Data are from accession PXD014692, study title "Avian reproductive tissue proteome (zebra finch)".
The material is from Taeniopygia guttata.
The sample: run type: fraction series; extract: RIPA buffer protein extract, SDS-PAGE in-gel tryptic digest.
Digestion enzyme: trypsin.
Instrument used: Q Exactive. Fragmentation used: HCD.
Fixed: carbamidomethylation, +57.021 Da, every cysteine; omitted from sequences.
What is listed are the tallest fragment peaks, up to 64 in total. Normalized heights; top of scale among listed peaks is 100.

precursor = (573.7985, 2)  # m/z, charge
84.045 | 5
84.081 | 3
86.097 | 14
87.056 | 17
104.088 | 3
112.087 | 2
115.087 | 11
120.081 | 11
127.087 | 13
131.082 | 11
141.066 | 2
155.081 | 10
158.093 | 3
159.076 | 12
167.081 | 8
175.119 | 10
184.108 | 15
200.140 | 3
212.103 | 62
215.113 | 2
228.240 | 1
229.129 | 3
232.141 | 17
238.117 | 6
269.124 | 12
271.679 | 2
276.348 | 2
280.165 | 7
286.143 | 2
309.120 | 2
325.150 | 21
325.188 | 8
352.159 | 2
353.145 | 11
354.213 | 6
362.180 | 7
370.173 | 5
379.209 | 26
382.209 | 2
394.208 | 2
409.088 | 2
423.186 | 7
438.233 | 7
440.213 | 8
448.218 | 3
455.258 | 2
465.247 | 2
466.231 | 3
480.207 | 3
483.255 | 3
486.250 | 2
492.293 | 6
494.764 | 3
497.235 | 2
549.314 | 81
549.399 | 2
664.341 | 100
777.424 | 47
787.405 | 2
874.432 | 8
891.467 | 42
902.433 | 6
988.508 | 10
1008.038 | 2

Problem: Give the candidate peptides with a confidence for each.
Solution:
* TGPNLN(deam)GLFGR, probability 0.99

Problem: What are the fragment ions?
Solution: 86.097 immonium L/I, 87.056 immonium N, 112.087 immonium R-NH3, 120.081 immonium F, 127.087 int GP-CO, 131.082 a2, 141.066 b2-H2O, 155.081 int GP, 158.093 y1-NH3, 159.076 b2, 175.119 y1, 184.108 int PN-CO, 212.103 int PN, 215.113 y2-NH3, 232.141 y2, 238.117 b3-H2O, 269.124 int GPN, 325.188 int PNL, 352.159 b4-H2O, 353.145 b4-NH3, 362.180 y3-NH3, 370.173 b4, 379.209 y3, 382.209 int GPNL, 440.213 int PNLN(deam), 455.258 a5, 465.247 b5-H2O, 466.231 b5-NH3, 483.255 b5, 486.250 y9-NH3++, 492.293 y4, 494.764 y9++, 497.235 int PNLN(deam)G, 549.314 y5, 664.341 y6, 777.424 y7, 891.467 y8

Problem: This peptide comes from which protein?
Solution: Cytochrome c (B5FZX1), residues 29 to 39 (other genes whose proteins hold it: 1).